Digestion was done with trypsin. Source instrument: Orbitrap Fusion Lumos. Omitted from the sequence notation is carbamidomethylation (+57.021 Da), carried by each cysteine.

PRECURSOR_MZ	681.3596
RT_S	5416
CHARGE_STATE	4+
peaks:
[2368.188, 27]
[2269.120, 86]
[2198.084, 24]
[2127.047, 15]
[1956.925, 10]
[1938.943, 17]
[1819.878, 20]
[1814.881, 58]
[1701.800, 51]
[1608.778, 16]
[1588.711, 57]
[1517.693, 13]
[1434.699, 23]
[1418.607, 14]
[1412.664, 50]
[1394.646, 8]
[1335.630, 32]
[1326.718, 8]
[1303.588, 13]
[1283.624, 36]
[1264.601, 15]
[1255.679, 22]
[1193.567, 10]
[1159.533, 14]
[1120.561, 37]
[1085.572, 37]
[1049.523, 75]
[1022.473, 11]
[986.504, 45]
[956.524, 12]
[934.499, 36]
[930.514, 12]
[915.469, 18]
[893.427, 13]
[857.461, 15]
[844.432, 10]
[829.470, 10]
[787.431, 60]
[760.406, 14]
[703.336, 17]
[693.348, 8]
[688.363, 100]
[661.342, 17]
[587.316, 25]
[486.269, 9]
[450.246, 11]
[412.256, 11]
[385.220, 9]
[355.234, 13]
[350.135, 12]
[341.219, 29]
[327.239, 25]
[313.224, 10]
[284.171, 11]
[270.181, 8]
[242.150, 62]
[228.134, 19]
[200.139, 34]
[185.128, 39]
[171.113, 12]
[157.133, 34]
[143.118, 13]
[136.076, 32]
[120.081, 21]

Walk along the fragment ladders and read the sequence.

Since the precursor at m/z 681.3596 has charge 4+, its neutral mass is 2721.409 Da.

y ions in order from the C-terminus, measured from water plus a proton (19.018):
y2 284.171: +265.153 = maybe H + K; order not shown
y3 385.220: +101.049 = T
y4 486.269: +101.049 = T
y5 587.316: +101.047 = T
y6 688.363: +101.047 = T
y7 787.431: +99.068 = V
y8 934.499: +147.068 = F
y9 1049.523: +115.024 = D
y10 1120.561: +71.038 = A
y11 1283.624: +163.063 = Y
y12 1412.664: +129.040 = E
y14 1608.778: +196.114 = maybe P + V; order not shown
y16 1819.878: +211.100 = maybe N + P; order not shown
y17 1956.925: +137.047 = H
y19 2127.047: +170.122 = maybe A + V, or G + L/I; order not shown
y20 2198.084: +71.037 = A
y21 2269.120: +71.036 = A
y22 2368.188: +99.068 = V
MH+ exceeds the last y ion by 354.23, corresponding to residues not identified by this step

b series, reading in from the N-terminus, initial value a proton (1.007):
b2 185.128: +184.121 = maybe A + L/I; order not shown
b3 242.150: +57.022 = G
b4 355.234: +113.084 = L/I

That gives [184.121]GLVAA[170.122]H[211.100][196.114]EYADFVTTTT[265.153]; these steps do not settle the rest. L = Leu or Ile.

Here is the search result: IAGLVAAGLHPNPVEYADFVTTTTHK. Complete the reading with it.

The gap of 184.121 is IA, calculated 184.121.
The gap of 170.122 is GL, calculated 170.106.
The gap of 211.100 is PN, calculated 211.096.
The gap of 196.114 is PV, calculated 196.121.
The gap of 265.153 is HK, calculated 265.154.
The whole peptide comes to 2721.413 Da, against 2721.409 measured.

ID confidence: very high, 99%
Ions assigned: immonium F at 120.081, immonium Y at 136.076, internal GL-CO at 143.118, a2 at 157.133, internal GL at 171.113, b2 at 185.128, b3 at 242.150, internal GLV at 270.181, y2 at 284.171, a4 at 327.239, internal AGLV at 341.219, internal YAD at 350.135, b4 at 355.234, y3 at 385.220, y4 at 486.269, y5 at 587.316, y6 at 688.363, y7 at 787.431, y8 at 934.499, y9 at 1049.523, y10 at 1120.561, y11 at 1283.624, y12-H2O at 1394.646, y12 at 1412.664, y14 at 1608.778, y16 at 1819.878, y17-H2O at 1938.943, y17 at 1956.925, y19 at 2127.047, y20 at 2198.084, y21 at 2269.120, y22 at 2368.188